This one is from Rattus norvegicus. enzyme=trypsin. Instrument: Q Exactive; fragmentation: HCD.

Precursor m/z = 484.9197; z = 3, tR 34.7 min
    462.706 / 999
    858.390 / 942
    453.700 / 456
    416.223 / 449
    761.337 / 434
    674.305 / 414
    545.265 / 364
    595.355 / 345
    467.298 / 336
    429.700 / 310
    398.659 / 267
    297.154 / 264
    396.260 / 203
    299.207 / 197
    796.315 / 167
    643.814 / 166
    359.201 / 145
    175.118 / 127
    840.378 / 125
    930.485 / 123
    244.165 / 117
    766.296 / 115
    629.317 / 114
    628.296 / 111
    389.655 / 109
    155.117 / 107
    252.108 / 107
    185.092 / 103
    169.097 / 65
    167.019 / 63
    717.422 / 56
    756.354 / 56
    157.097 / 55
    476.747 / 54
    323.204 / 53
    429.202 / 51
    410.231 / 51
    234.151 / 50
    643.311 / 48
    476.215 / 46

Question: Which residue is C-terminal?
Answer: Arginine (R)

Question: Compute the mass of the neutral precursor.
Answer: The neutral mass is 1451.737 Da, from (m/z − 1.00728) × 3.

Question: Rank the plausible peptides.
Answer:
1. KVAPAQPSEEGPSR - 0.99

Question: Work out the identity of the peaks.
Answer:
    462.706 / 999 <n/a>
    858.390 / 942 <y8>
    453.700 / 456 <n/a>
    416.223 / 449 <y4>
    761.337 / 434 <y7>
    674.305 / 414 <y6>
    545.265 / 364 <y5>
    595.355 / 345 <b6>
    467.298 / 336 <b5>
    429.700 / 310 <y8²⁺>
    398.659 / 267 <n/a>
    297.154 / 264 <internal-PAQ>
    396.260 / 203 <b4>
    299.207 / 197 <b3>
    796.315 / 167 <n/a>
    643.814 / 166 <n/a>
    359.201 / 145 <y3>
    175.118 / 127 <y1>
    840.378 / 125 <y8-H2O>
    930.485 / 123 <n/a>
    244.165 / 117 <n/a>
    766.296 / 115 <n/a>
    629.317 / 114 <n/a>
    628.296 / 111 <n/a>
    389.655 / 109 <n/a>
    155.117 / 107 <n/a>
    252.108 / 107 <n/a>
    185.092 / 103 <internal-PS>
    169.097 / 65 <internal-AP>
    167.019 / 63 <n/a>
    717.422 / 56 <n/a>
    756.354 / 56 <n/a>
    157.097 / 55 <internal-PS-CO>
    476.747 / 54 <n/a>
    323.204 / 53 <n/a>
    429.202 / 51 <n/a>
    410.231 / 51 <n/a>
    234.151 / 50 <b5²⁺>
    643.311 / 48 <n/a>
    476.215 / 46 <n/a>